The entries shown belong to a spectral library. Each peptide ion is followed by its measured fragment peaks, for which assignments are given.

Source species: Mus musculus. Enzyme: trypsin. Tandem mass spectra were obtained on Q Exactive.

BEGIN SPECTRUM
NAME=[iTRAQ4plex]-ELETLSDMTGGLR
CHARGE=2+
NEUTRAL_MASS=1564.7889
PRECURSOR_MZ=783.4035
"mz","Intensity","Ion"
"110.07","225",""
"120.08","216",""
"136.08","347",""
"145.11","786","cleaved tag"
"158.09","142","y1-NH3"
"159.09","85",""
"164.92","175",""
"175.12","802","y1"
"213.09","86",""
"230.16","83",""
"241.08","76",""
"243.13","77","int. LE"
"246.16","620","a1"
"258.15","328",""
"258.19","80",""
"271.18","105","y2-NH3"
"273.17","131",""
"274.15","1000","b1"
"288.20","148","y2"
"291.21","570",""
"345.23","75","y3"
"362.25","309",""
"371.24","336",""
"374.16","78",""
"385.22","96","y4-NH3"
"387.24","295","b2"
"402.25","188","y4"
"403.11","177",""
"422.25","188",""
"442.27","116",""
"450.25","211",""
"459.23","123",""
"486.27","151","y5-NH3"
"488.28","120","a3"
"503.29","172","y5"
"516.28","374","b3"
"521.28","101",""
"523.26","157",""
"547.25","82",""
"558.30","151",""
"599.32","361","b4-H2O"
"617.33","208","b4"
"619.39","90",""
"620.26","161",""
"634.33","938","y6"
"658.37","190",""
"668.79","83",""
"749.36","110","y7"
"801.35","126",""
"808.47","98",""
"836.39","397","y8"
"932.47","197","b7"
"949.48","311","y9"
"1019.49","95",""
"1050.53","678","y10"
"1124.58","87",""
"1161.55","127","y11-H2O"
"1179.56","270","y11"
"1273.57","76",""
"1292.66","364","y12"
"1292.81","86",""
"1403.68","116",""
"1421.69","555",""
"1540.77","77",""
END SPECTRUM
Estimated confidence: 99%